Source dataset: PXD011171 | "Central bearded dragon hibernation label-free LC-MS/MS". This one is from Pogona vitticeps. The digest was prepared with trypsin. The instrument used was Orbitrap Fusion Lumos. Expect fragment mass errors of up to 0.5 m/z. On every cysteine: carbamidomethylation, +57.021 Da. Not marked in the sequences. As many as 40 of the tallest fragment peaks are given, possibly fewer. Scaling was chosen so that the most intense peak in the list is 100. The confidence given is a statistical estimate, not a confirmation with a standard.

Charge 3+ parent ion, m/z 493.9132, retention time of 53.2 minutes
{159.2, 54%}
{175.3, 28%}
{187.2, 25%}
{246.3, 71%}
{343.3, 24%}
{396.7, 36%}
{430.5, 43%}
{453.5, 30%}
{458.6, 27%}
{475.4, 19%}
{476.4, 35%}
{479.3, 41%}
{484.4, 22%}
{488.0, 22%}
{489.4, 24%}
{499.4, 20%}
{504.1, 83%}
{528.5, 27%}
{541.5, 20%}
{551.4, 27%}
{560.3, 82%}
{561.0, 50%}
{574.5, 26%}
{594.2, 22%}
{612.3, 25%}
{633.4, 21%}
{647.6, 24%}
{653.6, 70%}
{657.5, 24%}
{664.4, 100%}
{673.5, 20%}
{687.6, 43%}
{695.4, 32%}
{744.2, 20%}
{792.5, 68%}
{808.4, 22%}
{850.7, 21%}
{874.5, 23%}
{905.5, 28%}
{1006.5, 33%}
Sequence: SSWLTLKGDMDAR (99%)
PTMs: none
Theoretical neutral mass: 1478.7188 Da
Mass error: -0.7 ppm
Matched intensity: 53%
Bond coverage: 5 of 12
Protein match: Actin-binding LIM protein 2 (ABLIM2, A0A6J0UTC9)
Location: 495-507
Protein's organism: Pogona vitticeps
Measured neutral mass: 1478.718 Da
Order taken from the database: S1-L4, G8-D11, A12-R13
Assignments: 159.2 (imm(W)), 175.3 (y1 or b2), 246.3 (y2), 343.3 (y3-H2O or b3-H2O), 396.7 (y7++), 453.5 (y8++), 488.0 (parent-H2O+++), 504.1 (y9++), 551.4 (b10-H2O++ or y10-H2O++), 560.3 (y10++ or b10++), 653.6 (y11++ or b12++), 664.4 (y6), 792.5 (y7), 905.5 (y8), 1006.5 (y9)